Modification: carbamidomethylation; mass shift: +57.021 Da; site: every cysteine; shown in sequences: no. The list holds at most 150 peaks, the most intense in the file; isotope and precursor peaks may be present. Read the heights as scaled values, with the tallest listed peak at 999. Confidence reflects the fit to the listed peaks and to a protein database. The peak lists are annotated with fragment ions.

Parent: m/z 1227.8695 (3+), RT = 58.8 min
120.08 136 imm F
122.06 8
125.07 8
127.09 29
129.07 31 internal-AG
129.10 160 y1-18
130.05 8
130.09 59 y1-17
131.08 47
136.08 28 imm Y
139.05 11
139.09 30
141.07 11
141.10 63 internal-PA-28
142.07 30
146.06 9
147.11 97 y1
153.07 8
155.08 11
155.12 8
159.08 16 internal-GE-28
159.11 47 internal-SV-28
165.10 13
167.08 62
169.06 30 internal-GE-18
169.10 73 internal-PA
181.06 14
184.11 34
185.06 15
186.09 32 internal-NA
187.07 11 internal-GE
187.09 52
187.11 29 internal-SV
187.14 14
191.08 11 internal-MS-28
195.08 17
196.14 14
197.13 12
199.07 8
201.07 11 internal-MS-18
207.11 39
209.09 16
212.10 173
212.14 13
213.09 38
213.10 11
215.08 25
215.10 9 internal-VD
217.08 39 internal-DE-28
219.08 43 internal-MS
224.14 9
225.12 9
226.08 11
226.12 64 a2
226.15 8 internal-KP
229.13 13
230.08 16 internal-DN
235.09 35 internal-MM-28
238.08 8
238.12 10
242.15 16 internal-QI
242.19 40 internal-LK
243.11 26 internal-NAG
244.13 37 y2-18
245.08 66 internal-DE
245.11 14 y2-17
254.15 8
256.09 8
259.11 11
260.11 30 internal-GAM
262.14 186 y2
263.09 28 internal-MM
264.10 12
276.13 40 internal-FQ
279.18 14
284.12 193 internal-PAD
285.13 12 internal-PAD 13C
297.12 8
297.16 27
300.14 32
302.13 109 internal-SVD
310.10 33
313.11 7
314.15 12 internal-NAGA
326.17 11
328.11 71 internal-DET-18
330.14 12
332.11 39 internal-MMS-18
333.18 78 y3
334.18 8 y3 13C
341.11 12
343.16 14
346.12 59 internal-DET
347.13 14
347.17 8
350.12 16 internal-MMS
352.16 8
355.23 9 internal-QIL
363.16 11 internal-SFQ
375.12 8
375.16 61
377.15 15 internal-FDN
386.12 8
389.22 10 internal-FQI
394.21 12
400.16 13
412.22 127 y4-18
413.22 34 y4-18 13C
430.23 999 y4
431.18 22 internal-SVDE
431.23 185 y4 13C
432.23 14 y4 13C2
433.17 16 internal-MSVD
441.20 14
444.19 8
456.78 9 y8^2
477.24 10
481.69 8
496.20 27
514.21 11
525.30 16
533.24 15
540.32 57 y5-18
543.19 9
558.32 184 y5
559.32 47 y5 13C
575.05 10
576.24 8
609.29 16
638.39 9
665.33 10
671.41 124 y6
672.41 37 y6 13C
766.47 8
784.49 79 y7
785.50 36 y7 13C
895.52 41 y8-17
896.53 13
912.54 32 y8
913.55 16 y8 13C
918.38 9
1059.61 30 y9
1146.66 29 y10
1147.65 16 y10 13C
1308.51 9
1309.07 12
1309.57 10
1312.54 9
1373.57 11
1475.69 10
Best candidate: [Acetyl]-PNYCGEFDNAGAMMSVDETLMCSFQILKPADK
Match probability: 90%
Modified residues: acetylation on the N-terminus
Calculated monoisotopic mass: 3680.5965 Da
Share of listed intensity explained: 75%
From protein: Serine/threonine-protein phosphatase PP1-alpha catalytic subunit (PPP1CA, P62136)
Species: Homo sapiens
Order taken from the database: P1-C22

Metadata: Sample organism: Homo sapiens. Fragmentation used: HCD.